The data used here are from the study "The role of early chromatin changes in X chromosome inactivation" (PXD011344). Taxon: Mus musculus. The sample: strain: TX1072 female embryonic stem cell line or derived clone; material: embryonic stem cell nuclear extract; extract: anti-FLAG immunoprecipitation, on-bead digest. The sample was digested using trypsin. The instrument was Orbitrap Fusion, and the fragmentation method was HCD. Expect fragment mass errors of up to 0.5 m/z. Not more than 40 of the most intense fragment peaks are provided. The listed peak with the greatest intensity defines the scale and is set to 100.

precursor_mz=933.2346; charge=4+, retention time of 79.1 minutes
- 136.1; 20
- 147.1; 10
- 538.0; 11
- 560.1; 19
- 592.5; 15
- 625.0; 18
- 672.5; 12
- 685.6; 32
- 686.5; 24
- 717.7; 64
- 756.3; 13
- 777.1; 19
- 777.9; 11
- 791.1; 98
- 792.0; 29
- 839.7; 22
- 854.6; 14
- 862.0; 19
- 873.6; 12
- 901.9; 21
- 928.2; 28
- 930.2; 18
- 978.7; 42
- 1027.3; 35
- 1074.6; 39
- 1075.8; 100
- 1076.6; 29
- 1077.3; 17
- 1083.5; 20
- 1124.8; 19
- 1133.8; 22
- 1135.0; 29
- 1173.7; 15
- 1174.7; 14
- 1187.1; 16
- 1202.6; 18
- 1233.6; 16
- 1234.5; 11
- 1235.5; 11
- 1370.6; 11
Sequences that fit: {"(-17.03)-QYLSSHSSVFNHPLPPPPPVTYQVGYGHLSTLVK": "fairly confident, 90%"}
Calculated mass: 3728.8991 Da; Backbone bonds with an ion: 12 of 33; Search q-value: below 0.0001; Protein: Cyclin-T2 (Ccnt2, Q7TQK0); Taxon: Mus musculus
Peak identities:
147.1 y1
854.6 y8
1074.6 y10
538.0 y10²⁺
1173.7 y11
930.2 y17²⁺
978.7 y18²⁺
1027.3 y19²⁺
1075.8 y20²⁺
717.7 y20³⁺
1233.6 b11
1370.6 b12
791.1 b14²⁺
839.7 b15²⁺
625.0 b17³⁺
1083.5 b20²⁺
1133.8 b21²⁺
756.3 b21³⁺
1124.8 b31³⁺ or b21-H2O²⁺
136.1 Y immonium
1174.7 y11 M+1
1234.5 b11 M+1